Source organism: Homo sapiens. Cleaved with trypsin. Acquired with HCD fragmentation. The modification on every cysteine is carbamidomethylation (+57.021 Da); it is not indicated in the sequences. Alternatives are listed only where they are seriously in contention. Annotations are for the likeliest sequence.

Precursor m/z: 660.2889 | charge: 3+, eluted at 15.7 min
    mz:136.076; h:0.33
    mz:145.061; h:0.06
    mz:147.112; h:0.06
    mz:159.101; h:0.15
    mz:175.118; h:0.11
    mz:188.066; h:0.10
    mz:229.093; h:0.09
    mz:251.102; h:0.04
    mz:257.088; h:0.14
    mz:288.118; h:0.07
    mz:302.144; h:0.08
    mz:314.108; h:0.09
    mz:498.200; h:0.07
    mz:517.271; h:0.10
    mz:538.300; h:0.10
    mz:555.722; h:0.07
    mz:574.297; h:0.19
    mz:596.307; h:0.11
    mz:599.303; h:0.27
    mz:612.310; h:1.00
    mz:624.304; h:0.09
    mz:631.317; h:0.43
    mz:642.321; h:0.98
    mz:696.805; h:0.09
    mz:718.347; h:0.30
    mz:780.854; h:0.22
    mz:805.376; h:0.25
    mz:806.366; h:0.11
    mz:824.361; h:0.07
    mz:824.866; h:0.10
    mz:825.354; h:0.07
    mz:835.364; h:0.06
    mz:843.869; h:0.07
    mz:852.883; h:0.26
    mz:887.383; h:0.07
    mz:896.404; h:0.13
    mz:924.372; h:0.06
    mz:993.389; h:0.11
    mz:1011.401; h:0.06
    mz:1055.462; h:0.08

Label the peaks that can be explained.
147.112 is y1 +K | 517.271 is y5 | 574.297 is y6 +G | 631.317 is y7 +G | 718.347 is y8 +S | 805.376 is y9 +S | 1055.462 is y11 +SY | 696.805 is y14^2 +HAE | 780.854 is y16^2 +PA | 824.361 is y17^2 +S | 852.883 is y18^2 +G | 896.404 is y19^2 +S | 188.066 is b2 +(+43.01)-GS | 924.372 is b10 | 1011.401 is b11 +S | 843.869 is y18-H2O^2 | 887.383 is y19-H2O^2 | 257.088 is b3-H2O | 314.108 is b4-H2O | 498.200 is b6-H2O | 993.389 is b11-H2O | 145.061 is internal-SG | 229.093 is internal-GGGG | 251.102 is internal-SY | 288.118 is internal-AES | 136.076 is imm. Y | 824.866 is y17^2 M+1

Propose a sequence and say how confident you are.
* (+43.01)-GSSGSPAHAESYSSGGGGQQK [99%]

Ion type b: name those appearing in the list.
b2, b10 and b11.

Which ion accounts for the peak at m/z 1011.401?
The signal at m/z 1011.401 corresponds to b11, namely the first 11 residues (GSSGSPAHAES), charge 1+.

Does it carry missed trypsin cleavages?
Zero.

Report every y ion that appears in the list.
y1, y5, y6, y7, y8, y9, y11, y14, y16, y17, y18 and y19.